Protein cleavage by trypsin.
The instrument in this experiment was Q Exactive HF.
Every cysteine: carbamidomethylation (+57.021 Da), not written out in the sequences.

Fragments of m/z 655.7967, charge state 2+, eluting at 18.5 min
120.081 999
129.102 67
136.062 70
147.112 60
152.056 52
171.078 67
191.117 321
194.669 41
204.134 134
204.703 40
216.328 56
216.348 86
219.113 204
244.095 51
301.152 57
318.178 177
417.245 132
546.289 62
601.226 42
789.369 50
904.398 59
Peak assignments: 147.112: y1, 204.134: y2, 318.178: y3, 417.245: y4, 546.289: y5, 789.369: y7, 904.398: y8, 219.113: b2, 129.102: y1-H2O, 301.152: y3-NH3, 191.117: a2, 244.095: internal NE, 120.081: immonium F
Plausible peptides: {"FATSDNEEVNGK": "firm, 99%"}
Modifications: none
Molecular formula: C54H83N15O23
Calculated monoisotopic mass: 1309.5786 Da
Precursor mass error: +0.2 ppm
Share of listed intensity explained: 84%
Cleavages seen: 8 of 11
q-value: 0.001
From protein: Uncharacterized protein (FOB60_004631, A0A8X7NKM2)
Organism: Candida parapsilosis
Observed mass: 1309.579 Da
Residues whose order the peaks leave open: F1-A2, T3-S4, N6-E7